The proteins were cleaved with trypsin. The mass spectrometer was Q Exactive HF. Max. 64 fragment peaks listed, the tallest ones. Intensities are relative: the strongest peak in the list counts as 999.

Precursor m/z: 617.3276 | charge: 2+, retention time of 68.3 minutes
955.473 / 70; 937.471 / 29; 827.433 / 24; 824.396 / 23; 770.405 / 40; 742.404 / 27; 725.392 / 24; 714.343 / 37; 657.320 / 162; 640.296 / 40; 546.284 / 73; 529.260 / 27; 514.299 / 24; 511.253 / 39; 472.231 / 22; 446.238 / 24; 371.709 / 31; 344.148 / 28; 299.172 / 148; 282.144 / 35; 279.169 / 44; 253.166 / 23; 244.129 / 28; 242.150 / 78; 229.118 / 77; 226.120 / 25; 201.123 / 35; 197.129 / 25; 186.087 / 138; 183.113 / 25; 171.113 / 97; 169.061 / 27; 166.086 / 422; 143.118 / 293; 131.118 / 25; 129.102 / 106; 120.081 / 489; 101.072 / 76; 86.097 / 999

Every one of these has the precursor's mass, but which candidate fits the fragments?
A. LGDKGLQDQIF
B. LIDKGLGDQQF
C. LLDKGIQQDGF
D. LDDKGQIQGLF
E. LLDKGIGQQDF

D. Matching the b and y ions to the spectrum gives 5 for A, 1 for B, 1 for C, 8 for D and 1 for E.

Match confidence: almost certain, 99%
Annotation: immonium L/I (86.097) | immonium Q (101.072) | immonium F (120.081) | GL-CO internal (143.118) | y1+ (166.086) | GL internal (171.113) | GQ internal (186.087) | a2+ (201.123) | b2+ (229.118) | QI internal (242.150) | DK internal (244.129) | y2+ (279.169) | GQI internal (299.172) | b3+ (344.148) | y4-H2O+ (446.238) | b5-H2O+ (511.253) | b5+ (529.260) | b6-NH3+ (640.296) | b6+ (657.320) | a7+ (742.404) | b7+ (770.405) | b9-H2O+ (937.471) | b9+ (955.473)